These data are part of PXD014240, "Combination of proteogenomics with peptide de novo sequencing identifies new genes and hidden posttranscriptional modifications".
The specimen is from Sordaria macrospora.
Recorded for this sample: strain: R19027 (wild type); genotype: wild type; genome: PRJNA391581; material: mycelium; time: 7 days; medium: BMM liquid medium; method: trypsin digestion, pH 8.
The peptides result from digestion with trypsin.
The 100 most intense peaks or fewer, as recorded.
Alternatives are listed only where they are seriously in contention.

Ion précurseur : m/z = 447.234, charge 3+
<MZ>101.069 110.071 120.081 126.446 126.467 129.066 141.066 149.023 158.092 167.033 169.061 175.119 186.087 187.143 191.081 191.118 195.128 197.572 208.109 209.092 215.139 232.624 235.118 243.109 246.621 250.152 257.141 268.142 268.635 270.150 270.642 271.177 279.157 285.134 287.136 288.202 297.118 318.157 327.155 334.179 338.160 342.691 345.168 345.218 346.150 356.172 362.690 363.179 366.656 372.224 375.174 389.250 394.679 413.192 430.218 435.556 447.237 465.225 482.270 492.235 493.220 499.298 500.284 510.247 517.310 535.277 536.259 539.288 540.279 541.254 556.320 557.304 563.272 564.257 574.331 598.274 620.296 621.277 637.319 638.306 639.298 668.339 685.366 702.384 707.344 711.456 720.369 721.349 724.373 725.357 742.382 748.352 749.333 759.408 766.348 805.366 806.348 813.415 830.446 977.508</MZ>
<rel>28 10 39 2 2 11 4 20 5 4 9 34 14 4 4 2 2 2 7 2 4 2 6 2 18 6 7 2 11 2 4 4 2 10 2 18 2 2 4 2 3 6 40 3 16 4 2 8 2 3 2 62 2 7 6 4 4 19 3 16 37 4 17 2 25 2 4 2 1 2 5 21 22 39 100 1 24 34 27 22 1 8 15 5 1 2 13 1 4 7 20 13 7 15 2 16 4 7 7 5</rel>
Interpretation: QPHFAGQGQTLR
Posterior probability: 99%
Also possible: none close
Modified residues: none
Molecular formula: C58H90N20O17
Calculated monoisotopic mass: 1338.6793 Da
Intensity explained: 81%
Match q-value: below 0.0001
Organism: Sordaria macrospora
Residues the ladder does not order: Q1-H3
Annotated peaks: a1 (101.069), Imm-H (110.071), Imm-F (120.081), internal-AG (129.066), y1-NH3 (158.092), y1 (175.119), internal-GQ (186.087), internal-TL-CO (187.143), y3^2 (195.128), b2-H2O (208.109), b2-NH3 (209.092), internal-TL (215.139), internal-PH (235.118), internal-GQG (243.109), b4-H2O^2 (246.621), y4-H2O^2 (250.152), internal-HF-CO (257.141), y2-NH3 (271.177), y5-NH3^2 (279.157), internal-HF (285.134), internal-GQT (287.136), y2 (288.202), y6-H2O^2 (342.691), b3-H2O (345.168), b3-NH3 (346.150), internal-HFA (356.172), b3 (363.179), y3-NH3 (372.224), b7-NH3^2 (375.174), y3 (389.250), internal-HFAG (413.192), b4-H2O (492.235), b4-NH3 (493.220), y4-H2O (499.298), y4-NH3 (500.284), b4 (510.247), y4 (517.310), y5-H2O (556.320), y5-NH3 (557.304), b5-H2O (563.272), b5-NH3 (564.257), y5 (574.331), b6-H2O (620.296), b6-NH3 (621.277), b6 (638.306), y6-NH3 (685.366), y6 (702.384), y7-NH3 (742.382), b7-H2O (748.352), b7-NH3 (749.333), y7 (759.408), b7 (766.348), b8-H2O (805.366), b8-NH3 (806.348), y8-NH3 (813.415), y8 (830.446), y9 (977.508)